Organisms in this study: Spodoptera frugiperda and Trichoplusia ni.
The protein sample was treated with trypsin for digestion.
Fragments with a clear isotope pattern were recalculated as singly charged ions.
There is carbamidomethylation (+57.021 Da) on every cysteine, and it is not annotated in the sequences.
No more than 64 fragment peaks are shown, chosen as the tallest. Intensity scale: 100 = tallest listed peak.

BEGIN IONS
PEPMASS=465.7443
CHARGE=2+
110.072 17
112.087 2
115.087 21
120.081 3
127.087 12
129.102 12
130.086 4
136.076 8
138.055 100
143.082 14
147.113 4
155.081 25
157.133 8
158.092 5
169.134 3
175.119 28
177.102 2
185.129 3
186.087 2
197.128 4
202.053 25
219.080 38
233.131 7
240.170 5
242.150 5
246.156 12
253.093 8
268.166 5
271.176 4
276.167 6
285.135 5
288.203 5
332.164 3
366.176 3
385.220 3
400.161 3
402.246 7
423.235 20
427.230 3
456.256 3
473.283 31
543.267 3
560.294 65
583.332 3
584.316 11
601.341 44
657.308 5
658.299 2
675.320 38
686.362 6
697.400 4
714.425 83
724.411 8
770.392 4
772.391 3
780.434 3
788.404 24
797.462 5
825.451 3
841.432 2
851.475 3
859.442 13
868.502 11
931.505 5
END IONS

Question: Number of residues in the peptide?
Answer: Length: 8 residues.

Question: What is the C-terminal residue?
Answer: R, arginine.

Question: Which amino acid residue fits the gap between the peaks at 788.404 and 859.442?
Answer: A residue mass of 71.037, that of alanine (A), matches the observed gap of 71.038.

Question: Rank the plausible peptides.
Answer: AALDHFTR 99%

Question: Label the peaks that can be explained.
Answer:
110.072  Imm-H
112.087  Imm-R-NH3
115.087  a2
120.081  Imm-F
143.082  b2
158.092  y1-NH3
175.119  y1
276.167  y2
366.176  int(LDH)
400.161  int(DHF)
423.235  y3
543.267  y4-NH3
560.294  y4
657.308  y5-H2O
658.299  y5-NH3
675.320  y5
770.392  y6-H2O
788.404  y6
841.432  y7-H2O
859.442  y7

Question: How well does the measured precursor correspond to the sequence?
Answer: The expected m/z is 465.7432, making the error +2.3 ppm.

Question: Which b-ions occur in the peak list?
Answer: b2.

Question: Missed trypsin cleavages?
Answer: No site was missed.

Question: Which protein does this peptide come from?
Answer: SFRICE_028594 (SFRICE_028594, A0A2H1W9R7, Spodoptera frugiperda), residues 317 to 324 (shared; other genes: 15).